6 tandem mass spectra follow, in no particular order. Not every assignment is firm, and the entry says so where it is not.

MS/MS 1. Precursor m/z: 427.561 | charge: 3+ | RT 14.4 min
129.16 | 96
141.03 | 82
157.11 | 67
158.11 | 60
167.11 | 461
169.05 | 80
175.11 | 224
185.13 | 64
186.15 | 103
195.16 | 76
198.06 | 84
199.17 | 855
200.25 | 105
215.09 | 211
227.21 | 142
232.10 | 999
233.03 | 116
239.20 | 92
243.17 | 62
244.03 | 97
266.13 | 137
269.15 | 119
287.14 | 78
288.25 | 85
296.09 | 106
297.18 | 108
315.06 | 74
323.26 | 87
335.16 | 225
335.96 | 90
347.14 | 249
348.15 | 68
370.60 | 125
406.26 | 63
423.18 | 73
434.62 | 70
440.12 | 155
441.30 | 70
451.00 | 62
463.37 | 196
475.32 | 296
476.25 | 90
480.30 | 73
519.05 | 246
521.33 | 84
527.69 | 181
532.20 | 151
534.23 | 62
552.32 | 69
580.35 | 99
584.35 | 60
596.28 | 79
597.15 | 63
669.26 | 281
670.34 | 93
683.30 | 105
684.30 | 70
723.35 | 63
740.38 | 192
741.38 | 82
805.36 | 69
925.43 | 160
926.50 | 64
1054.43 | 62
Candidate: IIEGGAAH[+57.0215]KDGR - 0.55; or IIEGGAAHK[+57.0215]DGR - 0.20; or another sequence or form - 0.25
Fragment ions for the first candidate:
129.16 | 96 (unassigned)
141.03 | 82 (unassigned)
157.11 | 67 (y1-H2O)
158.11 | 60 (unassigned)
167.11 | 461 (unassigned)
169.05 | 80 (unassigned)
175.11 | 224 (y1)
185.13 | 64 (unassigned)
186.15 | 103 (unassigned)
195.16 | 76 (unassigned)
198.06 | 84 (unassigned)
199.17 | 855 (a2)
200.25 | 105 (unassigned)
215.09 | 211 (y2-NH3)
227.21 | 142 (b2)
232.10 | 999 (y2)
233.03 | 116 (unassigned)
239.20 | 92 (unassigned)
243.17 | 62 (unassigned)
244.03 | 97 (unassigned)
266.13 | 137 (unassigned)
269.15 | 119 (unassigned)
287.14 | 78 (unassigned)
288.25 | 85 (unassigned)
296.09 | 106 (unassigned)
297.18 | 108 (unassigned)
315.06 | 74 (unassigned)
323.26 | 87 (unassigned)
335.16 | 225 (y5(2+))
335.96 | 90 (unassigned)
347.14 | 249 (y3)
348.15 | 68 (unassigned)
370.60 | 125 (y6(2+))
406.26 | 63 (y7(2+))
423.18 | 73 (unassigned)
434.62 | 70 (y8(2+))
440.12 | 155 (unassigned)
441.30 | 70 (unassigned)
451.00 | 62 (unassigned)
463.37 | 196 (y9(2+))
475.32 | 296 (y4)
476.25 | 90 (y4+i)
480.30 | 73 (unassigned)
519.05 | 246 (unassigned)
521.33 | 84 (unassigned)
527.69 | 181 (y10(2+))
532.20 | 151 (unassigned)
534.23 | 62 (unassigned)
552.32 | 69 (unassigned)
580.35 | 99 (unassigned)
584.35 | 60 (unassigned)
596.28 | 79 (unassigned)
597.15 | 63 (unassigned)
669.26 | 281 (y5)
670.34 | 93 (y5+i)
683.30 | 105 (unassigned)
684.30 | 70 (unassigned)
723.35 | 63 (y6-NH3)
740.38 | 192 (y6)
741.38 | 82 (y6+i)
805.36 | 69 (unassigned)
925.43 | 160 (y9)
926.50 | 64 (y9+i)
1054.43 | 62 (y10)

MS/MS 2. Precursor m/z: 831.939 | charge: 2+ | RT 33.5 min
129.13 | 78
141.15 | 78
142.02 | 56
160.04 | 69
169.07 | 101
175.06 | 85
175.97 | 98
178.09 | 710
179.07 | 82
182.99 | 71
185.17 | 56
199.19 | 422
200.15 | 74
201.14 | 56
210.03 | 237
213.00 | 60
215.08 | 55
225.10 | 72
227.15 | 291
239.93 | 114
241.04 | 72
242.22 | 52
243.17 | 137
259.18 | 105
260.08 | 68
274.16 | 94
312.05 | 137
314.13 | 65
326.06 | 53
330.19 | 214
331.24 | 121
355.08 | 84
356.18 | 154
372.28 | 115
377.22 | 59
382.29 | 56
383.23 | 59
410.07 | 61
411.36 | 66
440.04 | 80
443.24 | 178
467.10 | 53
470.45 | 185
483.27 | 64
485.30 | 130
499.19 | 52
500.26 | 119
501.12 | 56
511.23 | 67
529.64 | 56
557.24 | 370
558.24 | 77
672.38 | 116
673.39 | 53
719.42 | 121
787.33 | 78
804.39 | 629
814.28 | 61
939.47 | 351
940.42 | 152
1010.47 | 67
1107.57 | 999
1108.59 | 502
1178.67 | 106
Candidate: IIEEAPAPGIDPE[+57.0215]VR - 0.55; or IIEEAPAPGID[+57.0215]PEVR - 0.10; or another sequence or form - 0.35
Fragment ions for the first candidate:
129.13 | 78 (unassigned)
141.15 | 78 (unassigned)
142.02 | 56 (unassigned)
160.04 | 69 (unassigned)
169.07 | 101 (unassigned)
175.06 | 85 (y1)
175.97 | 98 (unassigned)
178.09 | 710 (unassigned)
179.07 | 82 (unassigned)
182.99 | 71 (unassigned)
185.17 | 56 (unassigned)
199.19 | 422 (a2)
200.15 | 74 (unassigned)
201.14 | 56 (unassigned)
210.03 | 237 (unassigned)
213.00 | 60 (unassigned)
215.08 | 55 (unassigned)
225.10 | 72 (unassigned)
227.15 | 291 (b2)
239.93 | 114 (unassigned)
241.04 | 72 (unassigned)
242.22 | 52 (unassigned)
243.17 | 137 (unassigned)
259.18 | 105 (unassigned)
260.08 | 68 (unassigned)
274.16 | 94 (y2)
312.05 | 137 (unassigned)
314.13 | 65 (unassigned)
326.06 | 53 (unassigned)
330.19 | 214 (unassigned)
331.24 | 121 (unassigned)
355.08 | 84 (unassigned)
356.18 | 154 (b3)
372.28 | 115 (unassigned)
377.22 | 59 (unassigned)
382.29 | 56 (unassigned)
383.23 | 59 (unassigned)
410.07 | 61 (unassigned)
411.36 | 66 (unassigned)
440.04 | 80 (unassigned)
443.24 | 178 (y3-NH3)
467.10 | 53 (b4-H2O)
470.45 | 185 (y8(2+))
483.27 | 64 (unassigned)
485.30 | 130 (b4)
499.19 | 52 (unassigned)
500.26 | 119 (unassigned)
501.12 | 56 (unassigned)
511.23 | 67 (unassigned)
529.64 | 56 (unassigned)
557.24 | 370 (y4)
558.24 | 77 (y4+i)
672.38 | 116 (y5)
673.39 | 53 (y5+i)
719.42 | 121 (unassigned)
787.33 | 78 (unassigned)
804.39 | 629 (unassigned)
814.28 | 61 (unassigned)
939.47 | 351 (y8)
940.42 | 152 (y8+i)
1010.47 | 67 (y9)
1107.57 | 999 (y10)
1108.59 | 502 (y10+i)
1178.67 | 106 (y11)

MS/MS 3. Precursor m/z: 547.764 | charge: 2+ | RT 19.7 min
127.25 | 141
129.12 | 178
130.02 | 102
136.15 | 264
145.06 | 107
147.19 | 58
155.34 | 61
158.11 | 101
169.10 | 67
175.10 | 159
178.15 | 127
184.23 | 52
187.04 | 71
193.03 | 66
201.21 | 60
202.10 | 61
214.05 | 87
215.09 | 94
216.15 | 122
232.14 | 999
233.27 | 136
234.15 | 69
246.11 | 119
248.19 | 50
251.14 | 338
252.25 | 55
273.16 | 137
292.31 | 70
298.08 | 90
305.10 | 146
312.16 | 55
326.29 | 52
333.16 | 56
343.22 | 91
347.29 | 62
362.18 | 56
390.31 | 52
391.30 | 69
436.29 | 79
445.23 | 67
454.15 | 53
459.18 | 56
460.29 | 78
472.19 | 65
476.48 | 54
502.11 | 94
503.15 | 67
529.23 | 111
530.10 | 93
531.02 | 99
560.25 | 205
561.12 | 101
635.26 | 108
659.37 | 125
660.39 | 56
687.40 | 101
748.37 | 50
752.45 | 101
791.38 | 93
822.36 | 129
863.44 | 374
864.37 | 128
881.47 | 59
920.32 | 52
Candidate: [+57.0215]-REYEIDGR - 0.75; or another sequence or form - 0.25
Fragment ions:
127.25 | 141 (unassigned)
129.12 | 178 (unassigned)
130.02 | 102 (unassigned)
136.15 | 264 (immonium Y)
145.06 | 107 (unassigned)
147.19 | 58 (unassigned)
155.34 | 61 (unassigned)
158.11 | 101 (y1-NH3)
169.10 | 67 (unassigned)
175.10 | 159 (y1)
178.15 | 127 (unassigned)
184.23 | 52 (unassigned)
187.04 | 71 (unassigned)
193.03 | 66 (unassigned)
201.21 | 60 (unassigned)
202.10 | 61 (unassigned)
214.05 | 87 (b1)
215.09 | 94 (y2-NH3)
216.15 | 122 (unassigned)
232.14 | 999 (y2)
233.27 | 136 (unassigned)
234.15 | 69 (unassigned)
246.11 | 119 (unassigned)
248.19 | 50 (unassigned)
251.14 | 338 (unassigned)
252.25 | 55 (unassigned)
273.16 | 137 (unassigned)
292.31 | 70 (unassigned)
298.08 | 90 (unassigned)
305.10 | 146 (unassigned)
312.16 | 55 (unassigned)
326.29 | 52 (b2-NH3)
333.16 | 56 (unassigned)
343.22 | 91 (b2)
347.29 | 62 (y3)
362.18 | 56 (unassigned)
390.31 | 52 (unassigned)
391.30 | 69 (unassigned)
436.29 | 79 (unassigned)
445.23 | 67 (unassigned)
454.15 | 53 (unassigned)
459.18 | 56 (unassigned)
460.29 | 78 (y4)
472.19 | 65 (unassigned)
476.48 | 54 (unassigned)
502.11 | 94 (unassigned)
503.15 | 67 (unassigned)
529.23 | 111 (unassigned)
530.10 | 93 (unassigned)
531.02 | 99 (unassigned)
560.25 | 205 (unassigned)
561.12 | 101 (unassigned)
635.26 | 108 (b4)
659.37 | 125 (unassigned)
660.39 | 56 (unassigned)
687.40 | 101 (unassigned)
748.37 | 50 (b5)
752.45 | 101 (y6)
791.38 | 93 (unassigned)
822.36 | 129 (unassigned)
863.44 | 374 (b6)
864.37 | 128 (unassigned)
881.47 | 59 (y7)
920.32 | 52 (b7)

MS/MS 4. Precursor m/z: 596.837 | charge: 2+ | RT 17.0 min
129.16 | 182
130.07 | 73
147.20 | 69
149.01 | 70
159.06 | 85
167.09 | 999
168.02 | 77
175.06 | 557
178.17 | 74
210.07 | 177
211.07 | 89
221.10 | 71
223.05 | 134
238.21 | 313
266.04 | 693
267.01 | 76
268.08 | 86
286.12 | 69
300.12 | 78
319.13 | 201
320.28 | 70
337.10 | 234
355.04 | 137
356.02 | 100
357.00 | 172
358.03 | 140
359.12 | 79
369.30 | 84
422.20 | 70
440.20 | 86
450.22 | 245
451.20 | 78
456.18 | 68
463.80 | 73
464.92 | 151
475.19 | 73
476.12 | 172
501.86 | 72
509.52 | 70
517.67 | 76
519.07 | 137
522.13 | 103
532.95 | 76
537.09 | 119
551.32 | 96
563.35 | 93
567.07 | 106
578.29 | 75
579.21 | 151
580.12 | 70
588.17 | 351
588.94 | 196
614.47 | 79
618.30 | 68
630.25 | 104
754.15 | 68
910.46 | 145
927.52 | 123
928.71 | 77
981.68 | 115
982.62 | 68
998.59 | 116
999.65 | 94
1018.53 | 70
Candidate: H[+57.0215]AALLGGGQRR - 0.75; or [+57.0215]-HAALLGGGQRR - 0.15
Taxon: Rattus norvegicus
Fragment ions for the first candidate:
129.16 | 182 (unassigned)
130.07 | 73 (unassigned)
147.20 | 69 (unassigned)
149.01 | 70 (unassigned)
159.06 | 85 (unassigned)
167.09 | 999 (a1)
168.02 | 77 (unassigned)
175.06 | 557 (y1)
178.17 | 74 (unassigned)
210.07 | 177 (unassigned)
211.07 | 89 (unassigned)
221.10 | 71 (unassigned)
223.05 | 134 (unassigned)
238.21 | 313 (a2)
266.04 | 693 (b2)
267.01 | 76 (unassigned)
268.08 | 86 (unassigned)
286.12 | 69 (unassigned)
300.12 | 78 (unassigned)
319.13 | 201 (b3-H2O)
320.28 | 70 (unassigned)
337.10 | 234 (b3)
355.04 | 137 (unassigned)
356.02 | 100 (unassigned)
357.00 | 172 (unassigned)
358.03 | 140 (unassigned)
359.12 | 79 (unassigned)
369.30 | 84 (unassigned)
422.20 | 70 (a4)
440.20 | 86 (unassigned)
450.22 | 245 (b4)
451.20 | 78 (b4+i)
456.18 | 68 (unassigned)
463.80 | 73 (unassigned)
464.92 | 151 (unassigned)
475.19 | 73 (unassigned)
476.12 | 172 (unassigned)
501.86 | 72 (unassigned)
509.52 | 70 (unassigned)
517.67 | 76 (unassigned)
519.07 | 137 (unassigned)
522.13 | 103 (unassigned)
532.95 | 76 (unassigned)
537.09 | 119 (unassigned)
551.32 | 96 (unassigned)
563.35 | 93 (b5)
567.07 | 106 (unassigned)
578.29 | 75 (unassigned)
579.21 | 151 (unassigned)
580.12 | 70 (unassigned)
588.17 | 351 (precursor-H2O(2+))
588.94 | 196 (unassigned)
614.47 | 79 (unassigned)
618.30 | 68 (unassigned)
630.25 | 104 (y6)
754.15 | 68 (unassigned)
910.46 | 145 (y9-NH3)
927.52 | 123 (y9)
928.71 | 77 (y9+i)
981.68 | 115 (unassigned)
982.62 | 68 (unassigned)
998.59 | 116 (y10)
999.65 | 94 (y10+i)
1018.53 | 70 (b10)

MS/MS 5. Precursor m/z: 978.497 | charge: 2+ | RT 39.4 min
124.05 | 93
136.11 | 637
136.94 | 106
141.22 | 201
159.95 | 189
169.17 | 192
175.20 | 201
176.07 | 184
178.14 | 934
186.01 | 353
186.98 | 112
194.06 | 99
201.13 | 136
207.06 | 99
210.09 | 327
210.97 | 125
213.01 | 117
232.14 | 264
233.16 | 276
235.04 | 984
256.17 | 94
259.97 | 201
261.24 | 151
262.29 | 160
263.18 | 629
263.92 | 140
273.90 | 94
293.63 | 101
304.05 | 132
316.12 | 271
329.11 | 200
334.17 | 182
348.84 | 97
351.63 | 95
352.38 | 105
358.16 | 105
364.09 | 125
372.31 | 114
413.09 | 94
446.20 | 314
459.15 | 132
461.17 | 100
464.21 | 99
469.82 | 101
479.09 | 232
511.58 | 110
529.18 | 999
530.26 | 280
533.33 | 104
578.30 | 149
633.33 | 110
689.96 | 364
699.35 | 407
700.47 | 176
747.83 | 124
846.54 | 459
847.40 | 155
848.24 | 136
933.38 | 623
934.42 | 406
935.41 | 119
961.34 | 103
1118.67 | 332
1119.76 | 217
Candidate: VYAEDPYK[+57.0215]SFGLPSIGR - 0.90
Modified residues: carbamidomethylation on K8
Bonds covered: 10 of 16
Taxon: Rattus norvegicus
Fragment ions:
124.05 | 93 (unassigned)
136.11 | 637 (immonium Y)
136.94 | 106 (unassigned)
141.22 | 201 (unassigned)
159.95 | 189 (unassigned)
169.17 | 192 (unassigned)
175.20 | 201 (y1)
176.07 | 184 (unassigned)
178.14 | 934 (unassigned)
186.01 | 353 (unassigned)
186.98 | 112 (unassigned)
194.06 | 99 (unassigned)
201.13 | 136 (unassigned)
207.06 | 99 (unassigned)
210.09 | 327 (unassigned)
210.97 | 125 (unassigned)
213.01 | 117 (unassigned)
232.14 | 264 (y2)
233.16 | 276 (unassigned)
235.04 | 984 (a2)
256.17 | 94 (unassigned)
259.97 | 201 (unassigned)
261.24 | 151 (unassigned)
262.29 | 160 (unassigned)
263.18 | 629 (b2)
263.92 | 140 (unassigned)
273.90 | 94 (unassigned)
293.63 | 101 (unassigned)
304.05 | 132 (unassigned)
316.12 | 271 (b3-H2O)
329.11 | 200 (unassigned)
334.17 | 182 (b3)
348.84 | 97 (unassigned)
351.63 | 95 (unassigned)
352.38 | 105 (unassigned)
358.16 | 105 (unassigned)
364.09 | 125 (unassigned)
372.31 | 114 (unassigned)
413.09 | 94 (unassigned)
446.20 | 314 (unassigned)
459.15 | 132 (unassigned)
461.17 | 100 (unassigned)
464.21 | 99 (unassigned)
469.82 | 101 (unassigned)
479.09 | 232 (unassigned)
511.58 | 110 (unassigned)
529.18 | 999 (y5)
530.26 | 280 (y5+i)
533.33 | 104 (unassigned)
578.30 | 149 (b5)
633.33 | 110 (unassigned)
689.96 | 364 (y12(2+))
699.35 | 407 (y7)
700.47 | 176 (y7+i)
747.83 | 124 (unassigned)
846.54 | 459 (y8)
847.40 | 155 (y8+i)
848.24 | 136 (unassigned)
933.38 | 623 (y9)
934.42 | 406 (y9+i)
935.41 | 119 (unassigned)
961.34 | 103 (unassigned)
1118.67 | 332 (y10)
1119.76 | 217 (y10+i)

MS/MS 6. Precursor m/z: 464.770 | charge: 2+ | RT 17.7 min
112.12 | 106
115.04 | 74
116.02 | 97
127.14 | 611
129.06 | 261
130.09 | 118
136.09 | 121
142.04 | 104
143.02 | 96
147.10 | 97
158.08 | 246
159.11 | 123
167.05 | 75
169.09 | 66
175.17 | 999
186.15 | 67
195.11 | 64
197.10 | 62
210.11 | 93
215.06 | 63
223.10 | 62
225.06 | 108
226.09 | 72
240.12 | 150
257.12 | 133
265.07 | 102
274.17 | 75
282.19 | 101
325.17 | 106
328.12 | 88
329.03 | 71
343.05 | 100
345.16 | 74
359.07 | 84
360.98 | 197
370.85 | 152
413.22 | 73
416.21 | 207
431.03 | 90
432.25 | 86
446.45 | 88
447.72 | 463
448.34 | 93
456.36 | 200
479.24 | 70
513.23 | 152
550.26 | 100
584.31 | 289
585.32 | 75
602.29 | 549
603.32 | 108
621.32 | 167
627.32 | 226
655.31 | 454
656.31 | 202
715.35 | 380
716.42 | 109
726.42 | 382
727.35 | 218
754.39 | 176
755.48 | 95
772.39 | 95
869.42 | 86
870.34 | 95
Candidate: [+57.0215]-RLGEAAVR - 0.70; or another sequence or form - 0.30
Fragment ions:
112.12 | 106 (unassigned)
115.04 | 74 (unassigned)
116.02 | 97 (unassigned)
127.14 | 611 (unassigned)
129.06 | 261 (unassigned)
130.09 | 118 (unassigned)
136.09 | 121 (unassigned)
142.04 | 104 (unassigned)
143.02 | 96 (unassigned)
147.10 | 97 (unassigned)
158.08 | 246 (y1-NH3)
159.11 | 123 (unassigned)
167.05 | 75 (unassigned)
169.09 | 66 (unassigned)
175.17 | 999 (y1)
186.15 | 67 (a1)
195.11 | 64 (unassigned)
197.10 | 62 (unassigned)
210.11 | 93 (unassigned)
215.06 | 63 (unassigned)
223.10 | 62 (unassigned)
225.06 | 108 (unassigned)
226.09 | 72 (unassigned)
240.12 | 150 (unassigned)
257.12 | 133 (y2-NH3 or b4(2+))
265.07 | 102 (unassigned)
274.17 | 75 (y2)
282.19 | 101 (unassigned)
325.17 | 106 (unassigned)
328.12 | 88 (y3-NH3 or b6(2+))
329.03 | 71 (unassigned)
343.05 | 100 (unassigned)
345.16 | 74 (y3)
359.07 | 84 (unassigned)
360.98 | 197 (unassigned)
370.85 | 152 (unassigned)
413.22 | 73 (unassigned)
416.21 | 207 (y4)
431.03 | 90 (unassigned)
432.25 | 86 (unassigned)
446.45 | 88 (unassigned)
447.72 | 463 (unassigned)
448.34 | 93 (unassigned)
456.36 | 200 (unassigned)
479.24 | 70 (unassigned)
513.23 | 152 (b4)
550.26 | 100 (unassigned)
584.31 | 289 (b5)
585.32 | 75 (unassigned)
602.29 | 549 (y6)
603.32 | 108 (y6+i)
621.32 | 167 (unassigned)
627.32 | 226 (a6)
655.31 | 454 (b6)
656.31 | 202 (b6+i)
715.35 | 380 (y7)
716.42 | 109 (y7+i)
726.42 | 382 (a7)
727.35 | 218 (unassigned)
754.39 | 176 (b7)
755.48 | 95 (b7+i)
772.39 | 95 (unassigned)
869.42 | 86 (unassigned)
870.34 | 95 (unassigned)

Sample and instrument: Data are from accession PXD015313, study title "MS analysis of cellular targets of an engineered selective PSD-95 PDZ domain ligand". The biological source of the sample is Rattus norvegicus. Streptavidin pull-down of biotinylated baits from rat brain RIPA lysate; SDS-PAGE, in-gel trypsin digestion; nanoLC C18 (50 cm) 105 min gradient; Orbitrap Fusion Lumos, positive DDA, HCD, ion trap MS/MS. Recorded for this sample: strain: Sprague-Dawley; material: brain lysate pull-down; extract: streptavidin pull-down, in-gel tryptic digest. Enzymatic digestion was performed using trypsin. Tandem mass spectra were obtained on Orbitrap Fusion Lumos by means of HCD fragmentation. Fragment masses are of low resolution, good to about 0.5 m/z.